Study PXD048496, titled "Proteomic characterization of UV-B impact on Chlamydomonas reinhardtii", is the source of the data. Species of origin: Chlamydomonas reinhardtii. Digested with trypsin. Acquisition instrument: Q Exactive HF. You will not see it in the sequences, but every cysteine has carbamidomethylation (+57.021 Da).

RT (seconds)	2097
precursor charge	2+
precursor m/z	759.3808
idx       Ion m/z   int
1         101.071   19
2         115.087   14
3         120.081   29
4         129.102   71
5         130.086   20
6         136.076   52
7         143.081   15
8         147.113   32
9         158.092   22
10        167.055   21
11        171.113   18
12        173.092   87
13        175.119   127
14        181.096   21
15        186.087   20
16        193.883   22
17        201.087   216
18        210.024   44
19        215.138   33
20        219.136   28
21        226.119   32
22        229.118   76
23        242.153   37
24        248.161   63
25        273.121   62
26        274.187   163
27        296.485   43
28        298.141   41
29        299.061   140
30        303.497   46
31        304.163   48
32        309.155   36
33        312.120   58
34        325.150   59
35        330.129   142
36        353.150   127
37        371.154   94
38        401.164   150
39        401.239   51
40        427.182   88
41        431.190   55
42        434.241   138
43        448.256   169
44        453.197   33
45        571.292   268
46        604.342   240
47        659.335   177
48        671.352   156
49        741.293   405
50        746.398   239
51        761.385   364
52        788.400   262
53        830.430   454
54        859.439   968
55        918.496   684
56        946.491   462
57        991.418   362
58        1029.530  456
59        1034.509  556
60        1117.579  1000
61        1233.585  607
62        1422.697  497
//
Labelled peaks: [(147.113, "y1+"), (248.161, "y2+"), (434.241, "y3+"), (604.342, "y5+"), (918.496, "y9+"), (1117.579, "y11+"), (659.335, "y13++"), (201.087, "b2+"), (330.129, "b3+"), (401.164, "b4+"), (129.102, "y1-H2O+"), (130.086, "y1-NH3+"), (1029.530, "y10-NH3+"), (312.120, "b3-H2O+"), (173.092, "a2+"), (273.121, "int(QGS)"), (101.071, "Q immonium")]
Best match: AEEAAQGSGLGLWTK - 99%
Mods: none; Formula: C66H104N18O23; Mass error: -3.4 ppm; Bonds covered: 8 of 14; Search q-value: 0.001; Neutral mass: 1516.747 Da; Stretches of unproven order: A1-E2, A5-Q6, G7-L10, G11-L12